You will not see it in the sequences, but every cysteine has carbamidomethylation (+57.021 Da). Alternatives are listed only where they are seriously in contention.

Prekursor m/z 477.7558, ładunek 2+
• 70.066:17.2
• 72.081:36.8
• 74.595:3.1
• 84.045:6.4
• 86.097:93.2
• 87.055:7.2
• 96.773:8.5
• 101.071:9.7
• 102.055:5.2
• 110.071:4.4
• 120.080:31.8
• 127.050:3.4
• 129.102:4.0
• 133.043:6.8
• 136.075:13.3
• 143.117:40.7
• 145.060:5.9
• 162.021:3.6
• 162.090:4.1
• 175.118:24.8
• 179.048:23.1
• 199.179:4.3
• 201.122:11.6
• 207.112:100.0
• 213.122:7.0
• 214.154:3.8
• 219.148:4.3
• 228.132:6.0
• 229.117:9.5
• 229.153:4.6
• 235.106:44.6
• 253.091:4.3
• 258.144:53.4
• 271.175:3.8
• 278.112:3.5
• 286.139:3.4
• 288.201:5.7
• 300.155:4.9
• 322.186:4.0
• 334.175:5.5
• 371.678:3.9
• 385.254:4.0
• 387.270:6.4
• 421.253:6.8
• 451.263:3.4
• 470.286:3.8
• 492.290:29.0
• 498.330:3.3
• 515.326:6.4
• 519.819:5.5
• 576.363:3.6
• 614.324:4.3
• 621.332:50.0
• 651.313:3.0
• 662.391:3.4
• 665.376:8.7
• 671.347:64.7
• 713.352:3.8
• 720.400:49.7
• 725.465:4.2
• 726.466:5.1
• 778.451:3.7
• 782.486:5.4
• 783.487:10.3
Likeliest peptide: SFVEAVFR
Posterior probability: 99%
Other candidates: none in contention
Mods: none
Explained intensity: 45%
Interpreted peaks:
72.081  imm V
84.045  imm E-H2O
102.055  imm E
120.080  imm F
175.118  y1
201.122  internal VE-CO
207.112  a2
229.117  internal VE
235.106  b2
300.155  internal VEA
322.186  y2
334.175  b3
421.253  y3
492.290  y4
621.332  y5
720.400  y6

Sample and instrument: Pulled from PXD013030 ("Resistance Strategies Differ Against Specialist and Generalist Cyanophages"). Recorded for this sample: organism: Synechococcus; treatment: cyanophage infection. Digestion of the proteins employed trypsin. Fragmentation: HCD; instrument: Q Exactive.